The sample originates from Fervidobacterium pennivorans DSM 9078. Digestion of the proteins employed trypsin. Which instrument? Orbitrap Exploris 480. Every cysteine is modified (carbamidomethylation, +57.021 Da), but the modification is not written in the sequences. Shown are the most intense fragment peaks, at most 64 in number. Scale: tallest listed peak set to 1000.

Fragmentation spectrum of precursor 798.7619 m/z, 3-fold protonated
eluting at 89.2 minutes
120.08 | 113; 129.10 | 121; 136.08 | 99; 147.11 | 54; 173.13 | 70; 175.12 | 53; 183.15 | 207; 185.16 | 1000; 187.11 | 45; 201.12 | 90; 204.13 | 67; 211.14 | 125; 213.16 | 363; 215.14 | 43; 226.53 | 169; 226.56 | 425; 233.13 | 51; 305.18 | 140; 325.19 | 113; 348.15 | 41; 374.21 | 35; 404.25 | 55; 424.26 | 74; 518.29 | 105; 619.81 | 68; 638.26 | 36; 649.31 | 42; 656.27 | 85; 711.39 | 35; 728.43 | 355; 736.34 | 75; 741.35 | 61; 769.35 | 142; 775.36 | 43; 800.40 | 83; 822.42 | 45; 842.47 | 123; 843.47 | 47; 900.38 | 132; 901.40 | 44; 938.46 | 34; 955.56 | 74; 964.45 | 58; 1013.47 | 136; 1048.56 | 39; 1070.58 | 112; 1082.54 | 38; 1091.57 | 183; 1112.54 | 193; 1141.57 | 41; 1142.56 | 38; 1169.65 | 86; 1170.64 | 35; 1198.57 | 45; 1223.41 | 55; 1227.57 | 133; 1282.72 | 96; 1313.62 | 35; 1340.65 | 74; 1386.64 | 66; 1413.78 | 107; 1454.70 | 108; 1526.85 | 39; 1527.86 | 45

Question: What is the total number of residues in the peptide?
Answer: Its length is 23 residues.

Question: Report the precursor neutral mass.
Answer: 2393.264 Da; that is (m/z − 1.00728) times 3.

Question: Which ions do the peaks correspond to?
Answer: 185.16 is a2, 213.16 is b2, 728.43 is y7, 183.15 is int PL-CO, 1112.54 is b11, 1091.57 is y21^2+, 305.18 is y3, 211.14 is int PL, 842.47 is y8, 129.10 is y1-H2O, 325.19 is int LNP, 1070.58 is y10, 1413.78 is y13, 518.29 is y5, 1282.72 is y12, 201.12 is int VT, 1169.65 is y11, 955.56 is y9, 424.26 is int PLNV, 173.13 is int VT-CO, 204.13 is y2, 404.25 is y4, 147.11 is y1, 187.11 is y2-NH3, 1527.86 is y14 isotope, 1526.85 is y14, 1082.54 is y21-H2O^2+, 711.39 is y7-NH3

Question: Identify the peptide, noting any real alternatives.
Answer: IVSGGTDTHLMLVDLNPLNVTGK, 0.99

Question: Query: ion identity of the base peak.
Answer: You are looking at a2 at m/z 185.16, which corresponds to the first 2 residues (IV), charge 1+, minus CO.